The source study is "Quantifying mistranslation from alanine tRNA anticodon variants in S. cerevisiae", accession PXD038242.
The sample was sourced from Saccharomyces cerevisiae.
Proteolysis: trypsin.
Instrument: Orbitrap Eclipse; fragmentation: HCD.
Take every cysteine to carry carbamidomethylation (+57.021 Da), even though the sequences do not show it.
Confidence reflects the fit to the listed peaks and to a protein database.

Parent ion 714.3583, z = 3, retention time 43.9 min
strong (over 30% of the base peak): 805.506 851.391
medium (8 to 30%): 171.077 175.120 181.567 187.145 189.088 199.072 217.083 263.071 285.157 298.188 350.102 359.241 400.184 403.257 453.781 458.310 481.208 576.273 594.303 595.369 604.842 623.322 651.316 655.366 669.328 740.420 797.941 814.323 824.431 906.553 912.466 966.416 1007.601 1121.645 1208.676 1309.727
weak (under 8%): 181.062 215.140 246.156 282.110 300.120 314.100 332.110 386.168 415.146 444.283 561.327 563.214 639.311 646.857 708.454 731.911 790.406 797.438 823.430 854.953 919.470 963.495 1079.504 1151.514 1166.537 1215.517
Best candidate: ESTDDNK(+42.01)TSNTTPLHVLAR
Confidence: near certain
Elemental formula: C88H145N27O35 | Theoretical neutral mass: 2140.0396 Da | Precursor mass error: +6.3 ppm | Intensity explained: 64% | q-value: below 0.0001 | Protein: Protein arginine N-methyltransferase 2 (RMT2, Q03305) | Taxon: Saccharomyces cerevisiae
What each peak is: 175.120 = y(1) | 189.088 = a(2) | 199.072 = b(2)-H2O | 217.083 = b(2) | 246.156 = y(2) | 285.157 = internal-NK(+42.01) | 298.188 = y(5)++ | 300.120 = b(3)-H2O | 314.100 = internal-TDD-H2O | 332.110 = internal-TDD | 359.241 = y(3) | 400.184 = internal-DNK(+42.01) | 403.257 = y(7)++ | 415.146 = b(4)-H2O | 453.781 = y(8)++ | 458.310 = y(4) | 561.327 = y(10)++ | 595.369 = y(5) | 604.842 = y(11)++ | 646.857 = y(12)-NH3++ | 655.366 = y(12)++ | 708.454 = y(6) | 731.911 = y(13)-NH3++ | 740.420 = y(13)++ | 797.438 = y(14)++ | 797.941 = y(14)++ M+1 | 805.506 = y(7) | 814.323 = b(7)-H2O | 854.953 = y(15)++ | 906.553 = y(8) | 912.466 = y(16)++ | 1007.601 = y(9) | 1121.645 = y(10) | 1208.676 = y(11) | 1309.727 = y(12)